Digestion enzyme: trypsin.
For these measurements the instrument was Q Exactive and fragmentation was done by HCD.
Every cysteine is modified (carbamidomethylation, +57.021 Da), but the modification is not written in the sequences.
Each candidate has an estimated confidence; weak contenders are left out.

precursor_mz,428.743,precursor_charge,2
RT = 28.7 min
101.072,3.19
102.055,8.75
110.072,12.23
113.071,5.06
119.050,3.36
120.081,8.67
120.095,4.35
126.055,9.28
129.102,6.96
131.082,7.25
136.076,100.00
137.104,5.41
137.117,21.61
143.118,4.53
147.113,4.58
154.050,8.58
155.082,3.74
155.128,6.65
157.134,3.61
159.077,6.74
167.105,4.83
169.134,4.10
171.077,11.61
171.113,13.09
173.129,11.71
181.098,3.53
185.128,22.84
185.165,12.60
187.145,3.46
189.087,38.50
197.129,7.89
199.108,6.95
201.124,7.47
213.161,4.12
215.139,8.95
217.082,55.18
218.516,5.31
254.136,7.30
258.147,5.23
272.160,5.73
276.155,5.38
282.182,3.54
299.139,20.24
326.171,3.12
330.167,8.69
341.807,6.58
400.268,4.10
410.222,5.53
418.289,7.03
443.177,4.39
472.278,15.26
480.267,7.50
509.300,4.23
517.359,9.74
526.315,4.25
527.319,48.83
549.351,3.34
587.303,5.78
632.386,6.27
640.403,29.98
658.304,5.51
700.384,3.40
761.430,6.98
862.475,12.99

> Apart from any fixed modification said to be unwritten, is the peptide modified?
Yes, this peptide has a heavy SILAC label on R8.

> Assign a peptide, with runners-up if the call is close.
SEIVGVSR[+10.0083] (confidence 95%)

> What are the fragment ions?
* 102.055 = imm(E)
* 185.128 = y1
* 189.087 = a2
* 217.082 = b2
* 272.160 = y2
* 330.167 = b3
* 527.319 = y5
* 640.403 = y6

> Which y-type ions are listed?
y1, y2, y5 and y6.